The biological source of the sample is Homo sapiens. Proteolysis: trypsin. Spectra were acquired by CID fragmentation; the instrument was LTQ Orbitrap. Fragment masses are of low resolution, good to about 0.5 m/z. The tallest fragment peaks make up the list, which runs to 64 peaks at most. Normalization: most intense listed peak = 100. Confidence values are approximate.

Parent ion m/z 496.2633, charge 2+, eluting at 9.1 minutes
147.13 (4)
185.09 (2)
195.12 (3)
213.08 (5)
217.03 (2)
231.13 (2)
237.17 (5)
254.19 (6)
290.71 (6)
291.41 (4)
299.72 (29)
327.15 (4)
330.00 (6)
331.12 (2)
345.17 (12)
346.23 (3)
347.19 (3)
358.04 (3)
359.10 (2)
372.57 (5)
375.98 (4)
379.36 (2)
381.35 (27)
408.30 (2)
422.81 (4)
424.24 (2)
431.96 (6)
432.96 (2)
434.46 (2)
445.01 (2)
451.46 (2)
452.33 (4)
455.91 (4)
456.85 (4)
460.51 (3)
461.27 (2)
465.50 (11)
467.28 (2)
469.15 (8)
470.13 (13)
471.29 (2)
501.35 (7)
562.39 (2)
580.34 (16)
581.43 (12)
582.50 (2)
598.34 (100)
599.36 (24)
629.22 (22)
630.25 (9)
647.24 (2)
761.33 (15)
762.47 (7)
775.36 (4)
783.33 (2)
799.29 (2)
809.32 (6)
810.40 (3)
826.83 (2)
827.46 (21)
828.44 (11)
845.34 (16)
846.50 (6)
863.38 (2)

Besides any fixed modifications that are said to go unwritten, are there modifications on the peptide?
None to report.

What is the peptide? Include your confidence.
ETYPRPTK
Reliability: 0.99

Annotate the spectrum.
| m/z | ion |
|---|---|
| 598.34 | y5+ |
| 299.72 | y5++ |
| 381.35 | y6++ |
| 599.36 | y5+ isotope |
| 629.22 | b5-H2O+ |
| 827.46 | b7-H2O+ |
| 580.34 | y5-H2O+ |
| 845.34 | b7+ |
| 761.33 | y6+ |
| 345.17 | y3+ |
| 828.44 | b7-H2O+ isotope |
| 762.47 | y6+ isotope |
| 501.35 | y4+ |
| 846.50 | b7+ isotope |
| 213.08 | b2-H2O+ |
| 327.15 | y3-H2O+ |
| 147.13 | y1+ |
| 647.24 | b5+ |

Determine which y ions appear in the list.
y1, y3, y4, y5 and y6.

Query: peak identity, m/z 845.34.
It is b7+ at m/z 845.34: the first 7 residues (ETYPRPT), charge 1+.

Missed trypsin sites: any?
Zero missed sites.